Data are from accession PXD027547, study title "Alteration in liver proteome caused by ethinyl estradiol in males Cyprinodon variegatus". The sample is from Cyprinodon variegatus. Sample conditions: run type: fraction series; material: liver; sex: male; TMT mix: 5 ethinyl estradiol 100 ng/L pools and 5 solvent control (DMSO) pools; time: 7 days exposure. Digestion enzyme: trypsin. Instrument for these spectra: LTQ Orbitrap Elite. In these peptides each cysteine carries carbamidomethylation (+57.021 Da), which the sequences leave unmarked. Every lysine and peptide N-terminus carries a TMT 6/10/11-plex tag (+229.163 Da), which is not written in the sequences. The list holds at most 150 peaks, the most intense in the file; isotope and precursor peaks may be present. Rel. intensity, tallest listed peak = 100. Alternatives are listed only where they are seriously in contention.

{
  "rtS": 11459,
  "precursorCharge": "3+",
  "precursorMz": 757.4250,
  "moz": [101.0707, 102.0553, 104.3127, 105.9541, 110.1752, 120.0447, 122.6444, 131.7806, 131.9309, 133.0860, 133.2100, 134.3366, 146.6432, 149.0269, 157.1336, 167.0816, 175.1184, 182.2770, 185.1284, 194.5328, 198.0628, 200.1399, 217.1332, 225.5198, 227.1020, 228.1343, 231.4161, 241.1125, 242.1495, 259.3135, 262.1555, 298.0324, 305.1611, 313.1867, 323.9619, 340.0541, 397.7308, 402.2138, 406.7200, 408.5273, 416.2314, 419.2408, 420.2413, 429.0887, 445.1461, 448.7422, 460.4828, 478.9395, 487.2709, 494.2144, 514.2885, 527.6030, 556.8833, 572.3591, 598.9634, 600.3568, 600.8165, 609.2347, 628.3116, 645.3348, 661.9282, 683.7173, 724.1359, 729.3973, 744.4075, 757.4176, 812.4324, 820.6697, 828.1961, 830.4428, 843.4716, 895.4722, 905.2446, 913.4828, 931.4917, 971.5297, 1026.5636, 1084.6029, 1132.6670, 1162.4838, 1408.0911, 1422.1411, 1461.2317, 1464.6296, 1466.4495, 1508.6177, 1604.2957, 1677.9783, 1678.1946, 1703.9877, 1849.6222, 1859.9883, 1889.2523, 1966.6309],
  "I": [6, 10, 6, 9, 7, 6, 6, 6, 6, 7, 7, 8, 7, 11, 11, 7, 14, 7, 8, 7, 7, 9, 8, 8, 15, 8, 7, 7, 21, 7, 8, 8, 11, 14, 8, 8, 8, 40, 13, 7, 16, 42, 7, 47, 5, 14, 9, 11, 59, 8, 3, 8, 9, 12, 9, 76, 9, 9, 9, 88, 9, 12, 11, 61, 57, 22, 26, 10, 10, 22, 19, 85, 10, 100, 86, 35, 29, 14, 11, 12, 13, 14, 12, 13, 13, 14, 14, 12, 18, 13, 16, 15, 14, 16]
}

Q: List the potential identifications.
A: GEAIETTLAALQVVPEPFR
How sure: 99%
Other possibilities: nothing close

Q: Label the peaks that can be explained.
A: 101.0707: immonium Q, 102.0553: immonium E, 157.1336: AI-CO internal, 175.1184: y1+, 185.1284: AI internal, 200.1399: QV-CO internal, 227.1020: PE internal, 228.1343: QV internal, 242.1495: LQ internal, 305.1611: y2-NH3+, 313.1867: ALQ internal, 402.2138: y3-NH3+, 416.2314: b2+, 419.2408: y3+, 420.2413: y3+ isotope, 487.2709: b3+, 572.3591: a4+, 600.3568: b4+, 628.3116: y5-NH3+, 645.3348: y5+, 729.3973: b5+, 744.4075: y6+, 812.4324: b6-H2O+, 830.4428: b6+, 843.4716: y7+, 913.4828: b7-H2O+, 931.4917: b7+, 971.5297: y8+, 1026.5636: b8-H2O+, 1084.6029: y9+

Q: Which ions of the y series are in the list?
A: y1, y3, y5, y6, y7, y8 and y9.

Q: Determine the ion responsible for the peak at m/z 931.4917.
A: At m/z 931.4917 the ion is b7+, which denotes the first 7 residues (GEAIETT), charge 1+.